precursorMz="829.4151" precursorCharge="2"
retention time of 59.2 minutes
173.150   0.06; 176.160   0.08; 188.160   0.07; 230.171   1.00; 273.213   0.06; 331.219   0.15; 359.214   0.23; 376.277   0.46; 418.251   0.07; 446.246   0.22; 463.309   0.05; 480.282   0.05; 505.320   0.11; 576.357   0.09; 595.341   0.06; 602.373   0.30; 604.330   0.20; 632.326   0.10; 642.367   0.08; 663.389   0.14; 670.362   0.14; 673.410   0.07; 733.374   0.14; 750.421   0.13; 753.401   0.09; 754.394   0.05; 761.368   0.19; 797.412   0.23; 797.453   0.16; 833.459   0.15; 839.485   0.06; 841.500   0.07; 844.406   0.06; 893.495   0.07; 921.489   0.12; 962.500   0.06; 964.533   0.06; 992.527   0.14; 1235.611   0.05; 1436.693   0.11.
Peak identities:
m/z 230.171: intact tag
m/z 331.219: a(1)
m/z 359.214: b(1)
m/z 376.277: y(1)
m/z 418.251: a(2)
m/z 446.246: b(2)
m/z 505.320: y(2)
m/z 576.357: y(3)
m/z 604.330: a(3)
m/z 632.326: b(3)
m/z 663.389: y(4)
m/z 733.374: a(4)
m/z 750.421: y(5)
m/z 761.368: b(4)
m/z 797.412: precursor-CH4SO++
m/z 833.459: y(6)-CH4SO
m/z 844.406: b(5)-CH4SO
m/z 962.500: y(7)-CH4SO
m/z 1235.611: y(9)-CH4SO
Proposed sequence: [TMT6plex]-ESWEM[Oxidation]SSAEK[TMT6plex]
Conf.: 99%
Modifications: a TMT 6/10/11-plex tag on the N-terminus, oxidation on M5 and a TMT 6/10/11-plex tag on K10 | Formula: C65[13C]8H114N14[15N]2O25S | Monoisotopic mass: 1656.8071 Da | Precursor error: +5.2 ppm | Share of listed intensity explained: 66% | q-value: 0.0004 | Protein match: Peptidyl-prolyl cis-trans isomerase FKBP4 (Fkbp4, P30416) | Residues: 257-266 | Taxon: Mus musculus | Measured neutral mass: 1656.816 Da

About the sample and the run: This sample is of Mus musculus origin. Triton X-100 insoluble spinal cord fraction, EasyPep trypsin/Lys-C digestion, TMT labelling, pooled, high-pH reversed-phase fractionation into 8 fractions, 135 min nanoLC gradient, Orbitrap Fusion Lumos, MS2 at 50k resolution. The proteins underwent trypsin digestion. Spectra from Orbitrap Fusion Lumos.